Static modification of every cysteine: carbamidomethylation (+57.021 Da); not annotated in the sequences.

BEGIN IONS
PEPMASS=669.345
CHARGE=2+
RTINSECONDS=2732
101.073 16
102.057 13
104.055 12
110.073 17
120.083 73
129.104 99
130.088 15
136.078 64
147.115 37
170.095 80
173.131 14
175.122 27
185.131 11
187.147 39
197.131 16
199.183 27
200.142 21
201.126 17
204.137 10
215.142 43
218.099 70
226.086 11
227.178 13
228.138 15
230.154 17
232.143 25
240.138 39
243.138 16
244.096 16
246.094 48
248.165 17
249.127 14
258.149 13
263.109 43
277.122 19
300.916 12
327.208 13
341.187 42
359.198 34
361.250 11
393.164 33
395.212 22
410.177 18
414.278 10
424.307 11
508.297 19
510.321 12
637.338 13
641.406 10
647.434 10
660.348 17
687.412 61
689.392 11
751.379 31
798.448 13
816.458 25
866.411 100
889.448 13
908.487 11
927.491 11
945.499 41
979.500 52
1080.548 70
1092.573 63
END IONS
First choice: GSITIDNELYGR [0.99]
Modified residues: none
Chemical formula: C57H92N16O21
Calculated monoisotopic mass: 1336.6623 Da
Bond coverage: 9 of 11
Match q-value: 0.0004
Order taken from the database: G1-I3
Labelled peaks: y1 175.122 | y2 232.143 | y3 395.212 | y4 508.297 | y5 637.338 | y6 751.379 | y7 866.411 | y8 979.500 | y9 1080.548 | b3 258.149 | b4 359.198 | b3-H2O 240.138 | b4-H2O 341.187 | a3 230.154 | p-H2O²⁺ 660.348 | immonium E 102.057 | immonium Y 136.078
Probably mixed in: NMFEEPTQTLK [z=2] - y1 147.115 | b2 246.094 | y3 361.250 | b3 393.164 | y6 687.412 | y7 816.458 | y8 945.499 | y9 1092.573

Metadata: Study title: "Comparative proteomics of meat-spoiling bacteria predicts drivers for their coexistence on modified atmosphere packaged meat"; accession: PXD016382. Sample conditions: material: bacterial cells; medium: meat simulation medium; time: exponential growth phase. Enzyme: trypsin. Acquisition: HCD on Q Exactive HF-X.